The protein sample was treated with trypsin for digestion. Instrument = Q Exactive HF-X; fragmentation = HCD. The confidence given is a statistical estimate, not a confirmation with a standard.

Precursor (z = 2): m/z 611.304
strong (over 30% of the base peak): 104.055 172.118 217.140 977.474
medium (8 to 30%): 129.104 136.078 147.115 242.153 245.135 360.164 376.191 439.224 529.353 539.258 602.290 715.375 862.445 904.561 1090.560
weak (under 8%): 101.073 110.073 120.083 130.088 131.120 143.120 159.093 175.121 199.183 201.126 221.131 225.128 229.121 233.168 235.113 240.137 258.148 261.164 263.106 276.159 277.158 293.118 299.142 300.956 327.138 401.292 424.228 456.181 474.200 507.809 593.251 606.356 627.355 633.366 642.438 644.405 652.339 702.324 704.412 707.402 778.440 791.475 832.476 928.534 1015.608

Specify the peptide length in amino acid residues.
9 residues.

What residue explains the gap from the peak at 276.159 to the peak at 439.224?
The step is 163.065; tyrosine (Y) has residue mass 163.063 and matches it.

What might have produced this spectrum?
MLDFLYYEK
Reliability: confident, 99%

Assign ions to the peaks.
217.140 [a2+]; 977.474 [y7+]; 104.055 [immonium M]; 376.191 [int LDF]; 439.224 [y3+]; 602.290 [y4+]; 862.445 [y6+]; 245.135 [b2+]; 360.164 [b3+]; 1090.560 [y8+]; 715.375 [y5+]; 136.078 [immonium Y]; 147.115 [y1+]; 539.258 [int DFLY]; 129.104 [y1-H2O+]; 263.106 [int DF]; 276.159 [y2+]; 120.083 [immonium F]; 258.148 [y2-H2O+]; 130.088 [y1-NH3+]; 327.138 [int YY]; 229.121 [int LD]; 277.158 [int LY]; 235.113 [int DF-CO]; 261.164 [int FL]; 424.228 [int FLY]; 299.142 [int YY-CO]; 201.126 [int LD-CO]; 456.181 [int YYE]; 293.118 [int YE]; 233.168 [int FL-CO]

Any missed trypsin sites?
There are none.